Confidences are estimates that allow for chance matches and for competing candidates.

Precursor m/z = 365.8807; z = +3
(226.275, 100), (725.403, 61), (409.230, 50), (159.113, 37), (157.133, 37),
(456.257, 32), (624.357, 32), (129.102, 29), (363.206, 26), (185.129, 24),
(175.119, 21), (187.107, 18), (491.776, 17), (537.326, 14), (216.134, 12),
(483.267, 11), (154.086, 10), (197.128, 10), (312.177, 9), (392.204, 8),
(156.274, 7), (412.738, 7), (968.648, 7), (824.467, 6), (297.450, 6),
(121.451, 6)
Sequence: LASVTSKPHR
How sure: secure
Mods: none | Chemical formula: C47H82N16O14 | Share of listed intensity explained: 71% | Measured neutral mass: 1094.620 Da | Order not shown by the fragments: none
Peak annotations:
mz,ion
157.133,a2
159.113,int SV-CO
175.119,y1
185.129,b2
187.107,int SV
216.134,int SK
312.177,y2
363.206,y6^2
392.204,y3-NH3
409.230,y3
412.738,y7^2
456.257,y8^2
483.267,y9-NH3^2
491.776,y9^2
537.326,y4
624.357,y5
725.403,y6
824.467,y7

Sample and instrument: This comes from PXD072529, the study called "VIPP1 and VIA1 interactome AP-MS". Species listed for the study: Synechocystis sp. PCC 6803 and Chlamydomonas reinhardtii. Sample conditions: extract: co-immunoprecipitation eluate, in-gel trypsin digest. For digestion, trypsin was used. The fragments were produced by HCD.